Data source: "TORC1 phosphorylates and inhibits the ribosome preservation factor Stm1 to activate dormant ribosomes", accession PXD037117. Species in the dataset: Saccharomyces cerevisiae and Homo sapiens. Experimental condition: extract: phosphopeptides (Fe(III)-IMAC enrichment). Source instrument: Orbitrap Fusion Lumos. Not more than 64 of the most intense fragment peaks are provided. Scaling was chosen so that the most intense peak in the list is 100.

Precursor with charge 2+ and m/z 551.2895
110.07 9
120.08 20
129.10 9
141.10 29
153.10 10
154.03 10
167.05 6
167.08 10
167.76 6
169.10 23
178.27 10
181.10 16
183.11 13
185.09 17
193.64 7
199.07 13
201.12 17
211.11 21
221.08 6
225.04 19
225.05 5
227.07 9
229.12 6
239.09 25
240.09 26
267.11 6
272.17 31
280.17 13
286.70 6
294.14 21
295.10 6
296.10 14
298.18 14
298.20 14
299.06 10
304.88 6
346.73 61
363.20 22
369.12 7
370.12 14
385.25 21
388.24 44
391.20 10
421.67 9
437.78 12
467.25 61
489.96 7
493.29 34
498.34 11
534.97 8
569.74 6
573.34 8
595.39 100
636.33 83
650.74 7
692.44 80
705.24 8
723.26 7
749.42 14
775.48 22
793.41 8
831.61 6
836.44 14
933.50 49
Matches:
* EVT(+79.97)PPILPR	0.99
Formula: C47H81N12O16P
Calculated mass: 1100.5631 Da
Precursor error: +1.2 ppm
Intensity explained: 36%
Order not shown by the fragments: E1-V2, P8-R9
Marked peaks:
110.07 9 ?
120.08 20 ?
129.10 9 ?
141.10 29 ?
153.10 10 ?
154.03 10 ?
167.05 6 ?
167.08 10 ?
167.76 6 ?
169.10 23 ?
178.27 10 ?
181.10 16 ?
183.11 13 ?
185.09 17 ?
193.64 7 ?
199.07 13 ?
201.12 17 a2
211.11 21 b2-H2O
221.08 6 ?
225.04 19 ?
225.05 5 ?
227.07 9 ?
229.12 6 b2
239.09 25 ?
240.09 26 ?
267.11 6 ?
272.17 31 y2
280.17 13 ?
286.70 6 ?
294.14 21 ?
295.10 6 ?
296.10 14 ?
298.18 14 ?
298.20 14 y5(2+)
299.06 10 ?
304.88 6 ?
346.73 61 y6(2+)
363.20 22 ?
369.12 7 ?
370.12 14 ?
385.25 21 y3
388.24 44 y7-H3PO4(2+)
391.20 10 ?
421.67 9 ?
437.78 12 y8-H3PO4(2+)
467.25 61 ?
489.96 7 ?
493.29 34 ?
498.34 11 y4
534.97 8 ?
569.74 6 ?
573.34 8 ?
595.39 100 y5
636.33 83 ?
650.74 7 ?
692.44 80 y6
705.24 8 ?
723.26 7 ?
749.42 14 ?
775.48 22 y7-H3PO4
793.41 8 ?
831.61 6 ?
836.44 14 ?
933.50 49 ?